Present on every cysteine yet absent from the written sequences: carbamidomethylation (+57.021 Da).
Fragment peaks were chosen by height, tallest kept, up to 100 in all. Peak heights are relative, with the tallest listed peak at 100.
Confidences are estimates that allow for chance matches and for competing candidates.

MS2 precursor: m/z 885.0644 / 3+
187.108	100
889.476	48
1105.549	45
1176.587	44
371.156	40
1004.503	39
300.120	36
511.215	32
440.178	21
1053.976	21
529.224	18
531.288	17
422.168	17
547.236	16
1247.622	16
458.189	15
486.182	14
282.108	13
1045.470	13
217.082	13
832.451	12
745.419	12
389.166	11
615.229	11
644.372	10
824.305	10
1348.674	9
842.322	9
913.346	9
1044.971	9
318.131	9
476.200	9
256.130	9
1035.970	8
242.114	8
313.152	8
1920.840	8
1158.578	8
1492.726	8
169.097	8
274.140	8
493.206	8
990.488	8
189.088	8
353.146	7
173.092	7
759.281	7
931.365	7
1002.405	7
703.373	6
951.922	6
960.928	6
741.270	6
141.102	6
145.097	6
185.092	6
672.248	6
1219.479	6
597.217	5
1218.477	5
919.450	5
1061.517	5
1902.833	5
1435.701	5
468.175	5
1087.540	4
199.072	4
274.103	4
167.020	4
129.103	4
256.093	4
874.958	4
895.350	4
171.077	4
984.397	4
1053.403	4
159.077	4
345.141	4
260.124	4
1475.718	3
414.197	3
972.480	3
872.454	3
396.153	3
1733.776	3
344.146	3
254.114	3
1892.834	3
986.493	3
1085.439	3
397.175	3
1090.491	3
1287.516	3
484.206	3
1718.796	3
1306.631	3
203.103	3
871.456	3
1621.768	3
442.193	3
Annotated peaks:
y2+: 187.108
y3+: 274.140
y5+: 531.288
y6+: 644.372
y7+: 745.419
y8+: 832.451
y9+: 889.476
y10+: 1004.503
y11+: 1105.549
y12+: 1176.587
y13+: 1247.622
y14+: 1348.674
y15+: 1435.701
y16+: 1492.726
y17+: 1621.768
y22++: 1053.976
b2+: 217.082
b3+: 318.131
b4+: 389.166
b5+: 476.200
b6+: 547.236
b13+: 1218.477
y2-H2O+: 169.097
y3-H2O+: 256.130
y9-H2O+: 871.456
y9-NH3+: 872.454
y10-H2O+: 986.493
y11-H2O+: 1087.540
y12-H2O+: 1158.578
y18-H2O+: 1718.796
y20-H2O+: 1920.840
y20-H2O++: 960.928
y22-H2O++: 1044.971
y22-NH3++: 1045.470
b2-H2O+: 199.072
b3-H2O+: 300.120
b4-H2O+: 371.156
b5-H2O+: 458.189
b6-H2O+: 529.224
a2+: 189.088
int TA-CO: 145.097
int AS: 159.077
int TA: 173.092
int SP: 185.092
int TT: 203.103
int TAS-H2O: 242.114
int ASD-H2O: 256.093
int TAS: 260.124
int ASD: 274.103
int ATDG: 345.141
int PASDD: 486.182
int PASDDE: 615.229
b13+ M+1: 1219.479
Putative peptide: DTTASAPASDDEGSTAATDGSTLRTSPA (near certain, 99%)
Modified residues: none | Molecular formula: C104H169N31O50 | Monoisotopic mass: 2652.1635 Da | Error: +3.0 ppm | Explained intensity: 71% | Cleavages seen: 20 of 27

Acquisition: Digested with Asp-N. Instrument: Orbitrap Exploris 480; fragmentation: HCD.